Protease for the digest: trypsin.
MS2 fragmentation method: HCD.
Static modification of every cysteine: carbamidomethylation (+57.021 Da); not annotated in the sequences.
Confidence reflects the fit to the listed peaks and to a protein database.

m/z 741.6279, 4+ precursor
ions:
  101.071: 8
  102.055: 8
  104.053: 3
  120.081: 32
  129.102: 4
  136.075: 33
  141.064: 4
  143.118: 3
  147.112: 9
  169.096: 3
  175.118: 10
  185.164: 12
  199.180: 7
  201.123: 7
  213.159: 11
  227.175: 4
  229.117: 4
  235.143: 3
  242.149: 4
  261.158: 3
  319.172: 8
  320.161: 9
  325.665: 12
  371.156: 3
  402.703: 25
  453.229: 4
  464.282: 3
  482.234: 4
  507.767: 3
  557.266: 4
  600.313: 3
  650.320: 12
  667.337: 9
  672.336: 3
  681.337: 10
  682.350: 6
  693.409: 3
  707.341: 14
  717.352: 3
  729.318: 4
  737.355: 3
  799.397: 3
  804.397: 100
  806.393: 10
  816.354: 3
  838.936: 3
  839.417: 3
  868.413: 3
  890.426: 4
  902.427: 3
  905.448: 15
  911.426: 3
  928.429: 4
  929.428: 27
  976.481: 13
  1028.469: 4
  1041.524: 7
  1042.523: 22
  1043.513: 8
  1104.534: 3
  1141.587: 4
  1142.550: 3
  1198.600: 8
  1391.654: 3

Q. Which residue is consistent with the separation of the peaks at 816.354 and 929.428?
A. The match is leucine or isoleucine (L/I): gap 113.074, residue mass 113.084.

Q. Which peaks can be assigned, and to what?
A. 175.118 -> y1 +R; 319.172 -> y3 +SG; 482.234 -> y4 +Y; 650.320 -> y6 +PA; 325.665 -> y6++; 707.341 -> y7 +G; 804.397 -> y8 +P; 402.703 -> y8++; 905.448 -> y9 +T; 453.229 -> y9++; 976.481 -> y10 +A; 1104.534 -> y11 +Q; 667.337 -> y13++ +TQ; 557.266 -> b5; 729.318 -> b7 +GN[Deamidated]; 816.354 -> b8 +S; 929.428 -> b9 +L; 1042.523 -> b10 +I; 1141.587 -> b11 +V; 1198.600 -> b12 +G; 681.337 -> b13++ +Y; 911.426 -> b9-H2O; 672.336 -> b13-H2O++; 169.096 -> int PA; 185.164 -> int IV-CO; 199.180 -> int LI-CO; 201.123 -> int SL; 213.159 -> int IV; 227.175 -> int LI; 320.161 -> int VGY; 101.071 -> imm(Q); 102.055 -> imm(E); 136.075 -> imm(Y)

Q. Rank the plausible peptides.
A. GERVDGN[Deamidated]SLIVGYVIGTQQATPGPAYSGR
Match confidence: high, 99%

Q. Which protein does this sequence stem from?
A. Cell adhesion molecule CEACAM6 (CEACAM6, P40199), residues 70 to 98.